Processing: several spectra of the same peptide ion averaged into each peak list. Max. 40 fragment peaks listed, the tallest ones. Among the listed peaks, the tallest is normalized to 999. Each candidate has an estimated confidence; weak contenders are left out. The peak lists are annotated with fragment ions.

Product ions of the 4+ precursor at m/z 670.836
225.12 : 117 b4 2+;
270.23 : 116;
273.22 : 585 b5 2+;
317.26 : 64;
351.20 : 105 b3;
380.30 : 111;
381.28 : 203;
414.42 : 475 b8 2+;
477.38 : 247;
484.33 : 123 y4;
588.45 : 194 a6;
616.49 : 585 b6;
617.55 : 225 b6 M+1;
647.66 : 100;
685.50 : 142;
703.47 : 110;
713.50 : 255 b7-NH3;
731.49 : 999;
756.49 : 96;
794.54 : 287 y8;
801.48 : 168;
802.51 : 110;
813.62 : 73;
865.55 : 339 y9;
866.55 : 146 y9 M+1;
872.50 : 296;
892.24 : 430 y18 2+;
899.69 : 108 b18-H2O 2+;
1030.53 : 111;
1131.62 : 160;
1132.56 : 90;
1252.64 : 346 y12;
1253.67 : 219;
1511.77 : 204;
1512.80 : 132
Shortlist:
1. RPPPPANPATGTPSSSHYAAAPAPDPR [0.90]
Modifications: none

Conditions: Sample organism: Zea mays. Fragmentation technique: HCD. Fragment m/z values are accurate only to about 0.5.